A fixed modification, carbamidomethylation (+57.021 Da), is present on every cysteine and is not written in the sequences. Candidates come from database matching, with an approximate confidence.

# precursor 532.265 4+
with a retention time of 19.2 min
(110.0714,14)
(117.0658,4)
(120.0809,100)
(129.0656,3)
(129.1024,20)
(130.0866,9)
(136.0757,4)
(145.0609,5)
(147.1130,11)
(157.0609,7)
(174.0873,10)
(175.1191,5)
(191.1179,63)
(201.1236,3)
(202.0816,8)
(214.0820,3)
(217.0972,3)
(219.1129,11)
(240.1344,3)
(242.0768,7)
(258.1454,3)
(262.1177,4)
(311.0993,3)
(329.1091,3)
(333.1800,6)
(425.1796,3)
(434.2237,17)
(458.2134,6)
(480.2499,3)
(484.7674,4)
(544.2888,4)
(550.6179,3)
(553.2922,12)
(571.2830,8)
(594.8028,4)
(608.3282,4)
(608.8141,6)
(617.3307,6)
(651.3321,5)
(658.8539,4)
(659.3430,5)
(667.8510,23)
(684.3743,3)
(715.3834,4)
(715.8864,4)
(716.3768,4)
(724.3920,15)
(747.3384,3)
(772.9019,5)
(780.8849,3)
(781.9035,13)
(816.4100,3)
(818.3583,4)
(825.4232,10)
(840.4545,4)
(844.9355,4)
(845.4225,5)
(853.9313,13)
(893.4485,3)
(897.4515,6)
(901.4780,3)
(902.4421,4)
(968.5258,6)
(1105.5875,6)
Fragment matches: y(1) (147.11), y(3) (333.18), y(4) (434.22), y(5) (571.28), y(6) (684.37), y(8) (968.53), y(8)²⁺ (484.77), y(9) (1105.59), y(9)²⁺ (553.29), y(10)²⁺ (617.33), y(11)²⁺ (667.85), y(12)²⁺ (724.39), y(13)²⁺ (781.90), y(14)²⁺ (825.42), y(14)³⁺ (550.62), y(15)²⁺ (853.93), b(2) (219.11), y(1)-H2O (129.10), y(1)-NH3 (130.09), y(2)-H2O (258.15), y(9)-H2O²⁺ (544.29), y(10)-H2O²⁺ (608.33), y(10)-NH3²⁺ (608.81), y(11)-NH3²⁺ (659.34), y(12)-H2O²⁺ (715.38), y(12)-NH3²⁺ (715.89), y(13)-H2O²⁺ (772.90), y(14)-H2O²⁺ (816.41), y(15)-H2O²⁺ (844.94), y(15)-NH3²⁺ (845.42), a(2) (191.12), SG-CO internal (117.07), SG internal (145.06), NS-CO internal (174.09), NS internal (202.08), FN internal (262.12), HTGE internal (425.18), H immonium (110.07), F immonium (120.08)
Proposed peptides:
  AFNSGSDLTQHQRIHTGEK | 99%
PTMs: none
Molecular formula: C89H140N30O31
Explained intensity: 82%

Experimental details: Experimental condition: run type: standard. Precursor fragmentation: HCD. The sample consists of synthetic peptides.